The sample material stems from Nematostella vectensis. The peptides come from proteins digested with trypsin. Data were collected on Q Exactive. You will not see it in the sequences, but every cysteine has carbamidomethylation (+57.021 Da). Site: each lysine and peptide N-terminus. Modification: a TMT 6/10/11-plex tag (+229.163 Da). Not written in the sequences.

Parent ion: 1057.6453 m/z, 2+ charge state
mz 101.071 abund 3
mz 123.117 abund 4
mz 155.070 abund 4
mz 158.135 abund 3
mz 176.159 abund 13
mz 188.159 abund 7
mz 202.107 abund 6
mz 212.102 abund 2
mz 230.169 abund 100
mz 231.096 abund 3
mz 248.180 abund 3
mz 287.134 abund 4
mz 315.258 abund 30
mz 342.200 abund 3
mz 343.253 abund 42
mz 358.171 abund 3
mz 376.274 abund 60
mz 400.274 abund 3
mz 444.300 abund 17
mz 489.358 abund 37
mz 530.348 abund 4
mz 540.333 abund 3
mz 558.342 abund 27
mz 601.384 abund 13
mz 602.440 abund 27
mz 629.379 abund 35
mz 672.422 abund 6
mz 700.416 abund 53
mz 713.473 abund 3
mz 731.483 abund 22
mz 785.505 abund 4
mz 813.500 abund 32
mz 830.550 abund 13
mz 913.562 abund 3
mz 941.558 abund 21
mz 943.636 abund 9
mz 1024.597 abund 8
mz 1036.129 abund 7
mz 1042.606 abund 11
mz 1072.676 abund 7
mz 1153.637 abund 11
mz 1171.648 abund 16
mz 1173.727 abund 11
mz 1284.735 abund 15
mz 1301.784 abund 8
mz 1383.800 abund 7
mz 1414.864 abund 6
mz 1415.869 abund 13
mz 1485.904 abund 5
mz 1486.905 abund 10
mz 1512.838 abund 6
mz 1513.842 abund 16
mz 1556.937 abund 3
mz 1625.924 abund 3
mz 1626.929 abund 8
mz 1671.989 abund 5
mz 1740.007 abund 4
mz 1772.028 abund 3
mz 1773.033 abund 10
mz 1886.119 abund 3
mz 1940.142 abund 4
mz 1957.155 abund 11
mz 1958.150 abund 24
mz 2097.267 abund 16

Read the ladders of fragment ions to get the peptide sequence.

Precursor (2+) at m/z 1057.6453: neutral mass 2113.276 Da.

y fragments, read from the C-terminus, starting with one water and one proton (19.018):
y1 376.274: +357.256 = K(+229.16)
y2 489.358: +113.084 = L/I
y3 602.440: +113.082 = L/I
y4 731.483: +129.043 = E
y5 830.550: +99.067 = V
y6 943.636: +113.086 = L/I
y7 1072.676: +129.040 = E
y8 1173.727: +101.051 = T
y9 1301.784: +128.057 = Q
y10 1414.864: +113.080 = L/I
y11 1485.904: +71.040 = A
y12 1556.937: +71.033 = A
y14 1772.028: +215.091 = possibly N + T, or Q + S
Delta mass, final y ion to intact peptide (MH+): 342.26 = L/I with the terminal +229.16

b series, read from the N-terminus, beginning at a proton (1.007):
b1 343.253: +342.246 = L/I with the terminal +229.16
b2 444.300: +101.047 = T
b3 558.342: +114.042 = N
b4 629.379: +71.037 = A
b5 700.416: +71.037 = A
b6 813.500: +113.084 = L/I
b7 941.558: +128.058 = Q
b8 1042.606: +101.048 = T
b9 1171.648: +129.042 = E
b10 1284.735: +113.087 = L/I
b11 1383.800: +99.065 = V
b12 1512.838: +129.038 = E
b13 1625.924: +113.086 = L/I
Spacing between the final b ion and MH+ minus water: 470.35 = possibly K(+229.16) + L/I

The sequence assigned to this spectrum is ITNAALQTELVEILK, and its computed mass is 2113.276 Da. These steps cannot tell L from I.

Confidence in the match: 99%
Peak annotations: 101.071: imm. Q; 230.169: tag ion; 231.096: int(TE); 287.134: int(TNA); 315.258: a1; 342.200: int(ELV); 343.253: b1; 358.171: int(TNAA); 376.274: y1; 444.300: b2; 489.358: y2; 530.348: a3; 540.333: b3-H2O; 558.342: b3; 601.384: a4; 602.440: y3; 629.379: b4; 672.422: a5; 700.416: b5; 713.473: y4-H2O; 731.483: y4; 785.505: a6; 813.500: b6; 830.550: y5; 913.562: a7; 941.558: b7; 943.636: y6; 1024.597: b8-H2O; 1042.606: b8; 1072.676: y7; 1153.637: b9-H2O; 1171.648: b9; 1173.727: y8; 1284.735: b10; 1301.784: y9; 1383.800: b11; 1414.864: y10; 1485.904: y11; 1512.838: b12; 1556.937: y12; 1625.924: b13; 1772.028: y14